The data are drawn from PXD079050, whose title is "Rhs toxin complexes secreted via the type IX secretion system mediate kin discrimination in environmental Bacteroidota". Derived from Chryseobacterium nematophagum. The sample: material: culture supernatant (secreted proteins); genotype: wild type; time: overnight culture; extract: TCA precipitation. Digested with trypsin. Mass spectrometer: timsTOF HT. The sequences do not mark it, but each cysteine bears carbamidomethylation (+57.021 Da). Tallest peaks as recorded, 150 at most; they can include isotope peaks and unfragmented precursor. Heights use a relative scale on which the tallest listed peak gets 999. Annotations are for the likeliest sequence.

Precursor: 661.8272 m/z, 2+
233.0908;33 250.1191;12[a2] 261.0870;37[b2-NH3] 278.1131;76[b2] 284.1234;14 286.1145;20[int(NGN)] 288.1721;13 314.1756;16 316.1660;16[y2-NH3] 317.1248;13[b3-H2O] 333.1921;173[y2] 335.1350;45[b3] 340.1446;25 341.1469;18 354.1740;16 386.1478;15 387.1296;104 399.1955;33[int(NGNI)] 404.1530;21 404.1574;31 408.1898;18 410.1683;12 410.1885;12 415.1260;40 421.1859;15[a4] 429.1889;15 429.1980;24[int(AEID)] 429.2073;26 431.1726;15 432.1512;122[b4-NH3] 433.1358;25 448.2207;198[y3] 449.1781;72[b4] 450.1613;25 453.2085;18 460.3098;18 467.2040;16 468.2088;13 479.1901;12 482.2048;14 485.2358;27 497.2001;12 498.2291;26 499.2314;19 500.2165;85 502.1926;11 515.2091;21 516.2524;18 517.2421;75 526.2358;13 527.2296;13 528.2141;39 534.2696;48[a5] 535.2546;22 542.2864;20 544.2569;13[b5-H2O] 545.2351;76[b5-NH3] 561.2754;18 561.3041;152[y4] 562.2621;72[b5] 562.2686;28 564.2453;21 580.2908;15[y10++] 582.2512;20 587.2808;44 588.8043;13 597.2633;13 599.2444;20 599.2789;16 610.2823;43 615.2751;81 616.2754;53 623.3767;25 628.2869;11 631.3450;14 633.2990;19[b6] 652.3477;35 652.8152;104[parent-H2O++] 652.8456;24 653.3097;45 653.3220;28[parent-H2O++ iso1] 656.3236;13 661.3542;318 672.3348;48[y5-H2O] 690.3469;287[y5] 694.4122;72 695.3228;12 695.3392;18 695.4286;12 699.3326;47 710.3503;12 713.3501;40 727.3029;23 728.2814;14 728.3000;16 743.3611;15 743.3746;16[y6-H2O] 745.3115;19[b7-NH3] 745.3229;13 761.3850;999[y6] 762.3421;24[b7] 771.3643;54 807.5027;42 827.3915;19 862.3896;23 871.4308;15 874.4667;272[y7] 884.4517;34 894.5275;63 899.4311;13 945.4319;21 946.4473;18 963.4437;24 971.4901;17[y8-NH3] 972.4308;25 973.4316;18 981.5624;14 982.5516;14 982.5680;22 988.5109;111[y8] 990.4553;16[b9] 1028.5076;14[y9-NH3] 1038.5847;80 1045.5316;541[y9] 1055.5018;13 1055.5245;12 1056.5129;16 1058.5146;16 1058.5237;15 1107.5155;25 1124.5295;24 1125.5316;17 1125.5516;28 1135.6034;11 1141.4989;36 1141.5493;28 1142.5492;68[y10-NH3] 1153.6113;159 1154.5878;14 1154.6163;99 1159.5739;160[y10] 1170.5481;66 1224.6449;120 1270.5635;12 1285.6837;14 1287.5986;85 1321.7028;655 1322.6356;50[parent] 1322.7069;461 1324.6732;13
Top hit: YNGNIAEIDWK
ID confidence: very high, 99%
Modified residues: none; Formula: C60H87N15O19; Theoretical neutral mass: 1321.6303 Da; Precursor mass error: +7.2 ppm; Order not shown by the fragments: W10-K11